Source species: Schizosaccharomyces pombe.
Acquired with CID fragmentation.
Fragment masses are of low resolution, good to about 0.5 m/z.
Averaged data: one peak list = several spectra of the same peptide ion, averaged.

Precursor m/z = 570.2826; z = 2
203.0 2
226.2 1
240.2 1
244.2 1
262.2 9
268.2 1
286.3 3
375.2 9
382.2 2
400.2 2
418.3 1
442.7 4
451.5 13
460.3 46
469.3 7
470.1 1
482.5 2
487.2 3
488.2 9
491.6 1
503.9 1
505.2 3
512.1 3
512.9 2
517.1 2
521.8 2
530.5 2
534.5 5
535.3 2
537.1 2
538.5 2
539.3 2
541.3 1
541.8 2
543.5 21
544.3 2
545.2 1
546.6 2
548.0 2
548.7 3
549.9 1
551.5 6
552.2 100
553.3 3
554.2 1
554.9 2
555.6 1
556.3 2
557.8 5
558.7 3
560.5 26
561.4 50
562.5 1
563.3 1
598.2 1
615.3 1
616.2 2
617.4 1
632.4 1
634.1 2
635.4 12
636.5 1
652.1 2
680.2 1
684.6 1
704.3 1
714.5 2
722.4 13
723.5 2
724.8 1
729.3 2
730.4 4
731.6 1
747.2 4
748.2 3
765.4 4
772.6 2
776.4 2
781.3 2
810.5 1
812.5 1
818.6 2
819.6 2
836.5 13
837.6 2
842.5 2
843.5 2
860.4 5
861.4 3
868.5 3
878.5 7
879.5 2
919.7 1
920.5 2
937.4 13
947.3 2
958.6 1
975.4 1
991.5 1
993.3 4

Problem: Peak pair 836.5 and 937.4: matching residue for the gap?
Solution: The peaks are 100.9 apart, matching threonine (T) with residue mass 101.0.

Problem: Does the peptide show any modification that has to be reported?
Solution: No reportable modification.

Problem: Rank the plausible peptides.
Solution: DSTNSFLLDK (near certain)

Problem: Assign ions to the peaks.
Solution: 262.2 = y2 +DK | 375.2 = y3 +L | 635.4 = y5 +FL | 722.4 = y6 +S | 836.5 = y7 +N | 937.4 = y8 +T | 469.3 = y8^2+ | 203.0 = b2 +DS | 505.2 = b5 +TNS | 765.4 = b7 +FL | 878.5 = b8 +L | 460.3 = y8-H2O^2+ | 487.2 = b5-H2O | 747.2 = b7-H2O | 860.4 = b8-H2O | 488.2 = y4 or b5-NH3 | 561.4 = precursor-H2O^2+ | 636.5 = y5 iso1 | 723.5 = y6 iso1 | 837.6 = y7 iso1 | 879.5 = b8 iso1

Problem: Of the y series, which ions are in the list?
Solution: y2, y3, y5, y6, y7 and y8.

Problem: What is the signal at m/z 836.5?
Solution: The ion y7 gives the peak at m/z 836.5; it corresponds to the last 7 residues (NSFLLDK), charge 1+.

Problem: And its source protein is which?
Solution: Eukaryotic peptide chain release factor subunit 1 (sup45, P79063), residues 350 to 359.